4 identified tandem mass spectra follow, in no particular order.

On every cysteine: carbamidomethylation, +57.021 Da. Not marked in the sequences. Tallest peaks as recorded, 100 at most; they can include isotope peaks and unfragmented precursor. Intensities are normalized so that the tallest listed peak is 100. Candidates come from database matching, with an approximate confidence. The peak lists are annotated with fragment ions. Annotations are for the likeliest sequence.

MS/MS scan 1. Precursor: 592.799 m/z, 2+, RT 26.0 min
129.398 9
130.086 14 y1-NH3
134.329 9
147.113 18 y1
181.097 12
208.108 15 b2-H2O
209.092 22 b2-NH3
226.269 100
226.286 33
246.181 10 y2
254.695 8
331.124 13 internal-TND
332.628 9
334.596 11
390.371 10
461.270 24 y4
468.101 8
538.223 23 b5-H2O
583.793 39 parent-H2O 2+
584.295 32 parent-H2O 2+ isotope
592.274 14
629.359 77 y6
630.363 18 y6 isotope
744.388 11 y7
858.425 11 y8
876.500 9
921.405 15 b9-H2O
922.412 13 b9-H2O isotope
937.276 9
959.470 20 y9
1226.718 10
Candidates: {"QPTNDPASQVK": 0.99}

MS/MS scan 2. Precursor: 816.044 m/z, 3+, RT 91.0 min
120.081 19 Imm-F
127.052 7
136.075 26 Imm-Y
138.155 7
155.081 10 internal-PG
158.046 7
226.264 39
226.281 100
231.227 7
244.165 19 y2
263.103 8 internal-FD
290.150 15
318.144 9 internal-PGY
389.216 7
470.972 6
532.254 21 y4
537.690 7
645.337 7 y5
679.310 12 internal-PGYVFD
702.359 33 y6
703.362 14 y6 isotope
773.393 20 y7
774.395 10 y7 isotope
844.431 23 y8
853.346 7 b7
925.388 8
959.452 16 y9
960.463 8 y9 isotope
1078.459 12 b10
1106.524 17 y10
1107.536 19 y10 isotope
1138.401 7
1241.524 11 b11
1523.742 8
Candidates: {"TSLNNYCAPGYVFDAAGICQPK": 0.99}

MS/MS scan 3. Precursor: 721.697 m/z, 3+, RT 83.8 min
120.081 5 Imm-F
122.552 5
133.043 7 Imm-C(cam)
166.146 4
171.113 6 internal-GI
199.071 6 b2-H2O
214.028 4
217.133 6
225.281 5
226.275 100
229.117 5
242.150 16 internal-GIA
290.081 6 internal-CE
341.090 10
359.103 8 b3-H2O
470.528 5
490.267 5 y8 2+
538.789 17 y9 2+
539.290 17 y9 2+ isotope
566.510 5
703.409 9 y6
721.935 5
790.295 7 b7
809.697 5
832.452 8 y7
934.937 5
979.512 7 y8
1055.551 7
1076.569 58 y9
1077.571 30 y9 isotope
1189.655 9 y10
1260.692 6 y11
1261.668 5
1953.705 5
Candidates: {"ESCEQVGIALPFEEASLKR": 0.90}

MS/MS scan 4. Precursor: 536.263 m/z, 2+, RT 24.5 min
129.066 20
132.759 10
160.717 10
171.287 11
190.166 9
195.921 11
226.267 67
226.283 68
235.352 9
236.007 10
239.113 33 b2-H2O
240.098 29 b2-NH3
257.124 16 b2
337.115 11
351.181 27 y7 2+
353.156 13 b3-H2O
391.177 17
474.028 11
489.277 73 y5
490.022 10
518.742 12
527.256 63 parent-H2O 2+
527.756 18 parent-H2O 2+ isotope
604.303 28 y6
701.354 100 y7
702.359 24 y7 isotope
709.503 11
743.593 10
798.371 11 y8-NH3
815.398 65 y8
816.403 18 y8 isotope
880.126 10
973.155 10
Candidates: {"QQNPDGGSLR": 0.90}

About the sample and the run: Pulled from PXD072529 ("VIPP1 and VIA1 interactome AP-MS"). Species listed for the study: Synechocystis sp. PCC 6803 and Chlamydomonas reinhardtii. Digitonin lysis, anti-VIPP1 (Protein A Dynabeads) or anti-FLAG M2 immunoprecipitation, SDS-PAGE, in-gel reduction, alkylation and trypsin digestion; nano-LC C18 with Orbitrap Exploris 480 FAIMS DDA or Orbitrap Astral DIA. Experimental condition: extract: co-immunoprecipitation eluate, in-gel trypsin digest. Digestion protease: trypsin. MS/MS fragmentation: HCD.